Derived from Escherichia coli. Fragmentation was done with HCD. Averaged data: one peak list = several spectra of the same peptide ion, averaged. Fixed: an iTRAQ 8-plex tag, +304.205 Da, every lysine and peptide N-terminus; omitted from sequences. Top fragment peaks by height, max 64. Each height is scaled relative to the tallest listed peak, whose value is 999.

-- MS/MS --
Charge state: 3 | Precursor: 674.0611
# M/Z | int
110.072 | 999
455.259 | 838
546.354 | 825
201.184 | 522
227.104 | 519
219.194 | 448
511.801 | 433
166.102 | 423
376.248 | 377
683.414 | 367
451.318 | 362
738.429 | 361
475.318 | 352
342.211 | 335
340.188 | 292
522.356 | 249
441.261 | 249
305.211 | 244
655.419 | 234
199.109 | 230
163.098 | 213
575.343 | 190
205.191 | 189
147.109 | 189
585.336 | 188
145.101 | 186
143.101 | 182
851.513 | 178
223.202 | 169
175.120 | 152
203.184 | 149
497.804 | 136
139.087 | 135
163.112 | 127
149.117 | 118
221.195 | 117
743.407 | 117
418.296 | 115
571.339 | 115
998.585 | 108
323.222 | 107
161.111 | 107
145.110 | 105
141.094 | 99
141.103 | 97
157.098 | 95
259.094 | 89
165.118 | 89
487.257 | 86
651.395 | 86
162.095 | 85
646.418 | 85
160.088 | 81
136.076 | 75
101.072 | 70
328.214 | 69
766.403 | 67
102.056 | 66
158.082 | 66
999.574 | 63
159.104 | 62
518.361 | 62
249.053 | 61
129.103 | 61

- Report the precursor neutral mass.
  Taking the proton mass 1.00728 off the m/z and then multiplying by 3 gives 2019.161 Da.

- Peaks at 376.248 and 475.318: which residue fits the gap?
  The residue matching the gap of 99.070 is valine (V), residue mass 99.068.

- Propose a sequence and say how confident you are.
  AVAHPELFLSEAK
Reliability: firm, 99%

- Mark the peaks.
  y_1 at 451.32 | y_2 at 522.36 | y_3 at 651.40 | y_4 at 738.43 | y_5 at 851.51 | y_6 at 998.59 | b_1 at 376.25 | b_2 at 475.32 | b_3 at 546.35 | b_4 at 683.41 | b_4++ at 342.21 | b_6++ at 455.26 | b_7++ at 511.80 | b_8++ at 585.34 | a_3 at 518.36 | a_4 at 655.42 | internal-PE-CO at 199.11 | internal-PE at 227.10 | internal-PEL at 340.19 | internal-PELF at 487.26 | imm E at 102.06 | imm H at 110.07 | whole tag at 305.21 | y_6 M+1 at 999.57

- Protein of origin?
  PTS system fructose-specific EIIB'BC component (fruA, P20966), residues 70 to 82.

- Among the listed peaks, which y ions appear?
  y1, y2, y3, y4, y5 and y6.

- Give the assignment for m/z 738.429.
  The peak at m/z 738.429 is the ion y_4, which here means the last 4 residues (SEAK), charge 1+.

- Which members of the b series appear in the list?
  b1, b2, b3, b4, b6, b7 and b8.